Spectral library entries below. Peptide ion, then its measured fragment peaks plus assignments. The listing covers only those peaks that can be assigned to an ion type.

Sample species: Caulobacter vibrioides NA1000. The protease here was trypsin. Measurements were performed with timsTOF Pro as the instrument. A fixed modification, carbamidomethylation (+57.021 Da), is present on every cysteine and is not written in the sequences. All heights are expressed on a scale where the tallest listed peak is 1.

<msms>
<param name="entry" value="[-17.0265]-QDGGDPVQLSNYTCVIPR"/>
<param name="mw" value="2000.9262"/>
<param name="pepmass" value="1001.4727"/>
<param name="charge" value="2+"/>
<moz>272.168 385.259 438.272 553.179 624.257 644.357 652.257 745.408 780.309 893.402 894.401 908.452 992.448 1022.499 1109.536 1222.621 1257.541</moz>
<I>0.79 0.37 0.15 0.51 0.89 0.11 1.00 0.17 0.18 0.20 0.22 0.12 0.21 0.08 0.18 0.17 0.52</I>
<ann>"y2" "y3" "int(PVQL)" "b6" "a7" "y5" "b7" "y6" "b8" "b9" "b9+i" "y7" "prec-H2O²⁺" "y8" "y9" "y10" "b12"</ann>
</msms>
Confidence: 0.99

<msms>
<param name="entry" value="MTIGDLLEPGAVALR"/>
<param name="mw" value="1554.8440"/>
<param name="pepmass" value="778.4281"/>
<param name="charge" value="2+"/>
<moz>359.237 458.310 500.211 518.226 603.315 613.295 631.304 683.418 726.384 744.393 769.420 812.461 873.441 925.544 1038.630 1153.669 1210.676 1211.677</moz>
<I>0.09 0.06 0.06 0.13 0.03 0.21 0.19 1.00 0.08 0.18 0.05 0.43 0.10 0.42 0.07 0.05 0.07 0.10</I>
<ann>"y3" "y4" "b5-H2O" "b5" "a6" "b6-H2O" "b6" "y7" "b7-H2O" "b7" "prec-H2O²⁺" "y8" "b8" "y9" "y10" "y11" "y12" "y12+i"</ann>
</msms>
Confidence: 0.99

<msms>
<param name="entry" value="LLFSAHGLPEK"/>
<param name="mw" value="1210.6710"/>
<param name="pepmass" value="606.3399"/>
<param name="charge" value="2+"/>
<moz>199.177 227.173 258.142 348.190 355.194 373.204 374.244 468.770 486.294 493.256 541.293 543.311 662.356 680.363 726.388 751.409 838.450 967.492 985.512 1098.596</moz>
<I>0.17 0.26 0.12 0.09 0.56 0.58 0.15 0.15 0.36 0.45 0.15 0.22 0.10 0.33 0.32 0.83 1.00 0.17 0.48 0.71</I>
<ann>"a2" "b2" "y2-H2O" "int(LFS)" "y3-H2O" "y3" "b3" "b9²⁺" "y4" "y9²⁺" "y10-NH3²⁺" "y5" "y6-H2O" "y6" "b7" "y7" "y8" "y9-H2O" "y9" "y10"</ann>
</msms>
Confidence: 0.99